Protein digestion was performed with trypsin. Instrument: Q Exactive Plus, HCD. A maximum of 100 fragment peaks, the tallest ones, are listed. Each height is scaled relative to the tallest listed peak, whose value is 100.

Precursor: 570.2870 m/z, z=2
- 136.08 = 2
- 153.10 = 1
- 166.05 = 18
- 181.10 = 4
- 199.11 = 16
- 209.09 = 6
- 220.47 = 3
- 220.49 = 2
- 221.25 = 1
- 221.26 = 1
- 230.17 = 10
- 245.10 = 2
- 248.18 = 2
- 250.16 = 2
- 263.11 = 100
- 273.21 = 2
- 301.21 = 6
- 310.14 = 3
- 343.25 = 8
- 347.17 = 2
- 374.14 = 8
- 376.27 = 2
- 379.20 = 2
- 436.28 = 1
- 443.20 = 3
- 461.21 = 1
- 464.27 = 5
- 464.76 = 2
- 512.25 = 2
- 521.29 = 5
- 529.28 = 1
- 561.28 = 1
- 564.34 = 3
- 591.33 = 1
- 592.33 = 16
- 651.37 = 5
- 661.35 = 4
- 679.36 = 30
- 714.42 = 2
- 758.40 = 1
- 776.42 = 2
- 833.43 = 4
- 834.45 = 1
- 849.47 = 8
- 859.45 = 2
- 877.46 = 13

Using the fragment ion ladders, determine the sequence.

From precursor m/z 570.2870 and charge 2+, the neutral mass comes to 1138.559 Da.

Take water plus a proton (19.018) as the start and read the y series from the C-terminus:
y1 166.05: +147.03 = M(+15.99)
y2 263.11: +97.06 = P
y4 461.21: +198.10 = a gap (could be P + T, in either order)
From the last y ion to the whole peptide (MH+): 678.36 = a stretch of undetermined residues

b series, N-terminal end first, starting from the mass of a proton (1.007):
b1 301.21: +300.20 = A with the terminal +229.16
b2 464.27: +163.06 = Y
b3 521.29: +57.02 = G
b4 592.33: +71.04 = A
b5 679.36: +87.03 = S
b6 776.42: +97.06 = P
b7 877.46: +101.04 = T
Last b -> MH+ - H2O (whole peptide): 244.10 = a gap (could be M(+15.99) + P, in either order)

The assignment is [+229.1629]-AYGASPTPM[+15.9949], and calculation gives its mass as 1138.553 Da.

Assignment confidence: 99%
Marked peaks: 263.11 y2; 679.36 b5; 166.05 y1; 592.33 b4; 199.11 y2-CH4SO; 877.46 b7; 230.17 intact tag; 849.47 a7; 301.21 b1; 521.29 b3; 651.37 a5; 464.27 b2; 661.35 b5-H2O; 443.20 y4-H2O; 564.34 a4; 859.45 b7-H2O; 245.10 y2-H2O; 776.42 b6; 273.21 a1; 136.08 imm Y; 758.40 b6-H2O; 436.28 a2; 561.28 parent-H2O 2+; 461.21 y4